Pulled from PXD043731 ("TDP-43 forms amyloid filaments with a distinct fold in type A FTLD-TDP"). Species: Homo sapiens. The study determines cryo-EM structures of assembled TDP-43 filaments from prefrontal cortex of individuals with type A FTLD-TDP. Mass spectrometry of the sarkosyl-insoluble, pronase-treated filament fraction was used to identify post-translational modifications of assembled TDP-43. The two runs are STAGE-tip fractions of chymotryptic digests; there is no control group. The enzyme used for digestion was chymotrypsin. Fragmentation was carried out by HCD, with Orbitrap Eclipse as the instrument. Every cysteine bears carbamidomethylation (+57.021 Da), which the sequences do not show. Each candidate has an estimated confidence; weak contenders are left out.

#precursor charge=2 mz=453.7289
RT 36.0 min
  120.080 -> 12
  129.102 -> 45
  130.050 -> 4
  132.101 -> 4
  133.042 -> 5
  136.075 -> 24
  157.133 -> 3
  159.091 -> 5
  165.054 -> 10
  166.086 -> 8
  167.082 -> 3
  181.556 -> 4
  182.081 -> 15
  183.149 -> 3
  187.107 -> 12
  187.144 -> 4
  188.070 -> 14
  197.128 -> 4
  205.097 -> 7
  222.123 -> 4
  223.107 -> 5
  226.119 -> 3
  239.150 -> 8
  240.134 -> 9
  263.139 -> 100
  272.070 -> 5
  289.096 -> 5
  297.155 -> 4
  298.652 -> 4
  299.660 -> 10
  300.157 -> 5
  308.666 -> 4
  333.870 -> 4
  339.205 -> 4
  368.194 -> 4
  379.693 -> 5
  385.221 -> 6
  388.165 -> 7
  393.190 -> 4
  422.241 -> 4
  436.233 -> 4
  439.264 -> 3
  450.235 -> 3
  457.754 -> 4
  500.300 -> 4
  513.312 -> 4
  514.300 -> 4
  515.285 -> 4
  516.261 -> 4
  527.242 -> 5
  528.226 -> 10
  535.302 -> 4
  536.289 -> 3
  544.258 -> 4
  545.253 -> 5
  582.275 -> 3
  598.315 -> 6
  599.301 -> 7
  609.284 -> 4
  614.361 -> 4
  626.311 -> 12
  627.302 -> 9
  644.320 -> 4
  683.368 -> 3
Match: QKQCVPF
Confidence in the match: 95%
Modifications: only the fixed ones
Formula: C40H63N11O11S
Precursor mass error: +0.4 ppm
Bonds covered: 4 of 6
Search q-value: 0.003
Protein: Large ribosomal subunit protein uL22 (RPL17, P18621)
Protein's organism: Homo sapiens
Observed mass: 905.443 Da
Stretches of unproven order: Q1-Q3
Marked peaks: F immonium at 120.080; C(cam) immonium at 133.042; y1 at 166.086; b2-H2O at 239.150; b2-NH3 at 240.134; y2 at 263.139; b3-NH3 at 368.194; b3 at 385.221; int. QCV at 388.165; int. KQCV at 516.261; b4-H2O at 527.242; b4-NH3 at 528.226; b4 at 545.253; b5-H2O at 626.311; b5-NH3 at 627.302; b5 at 644.320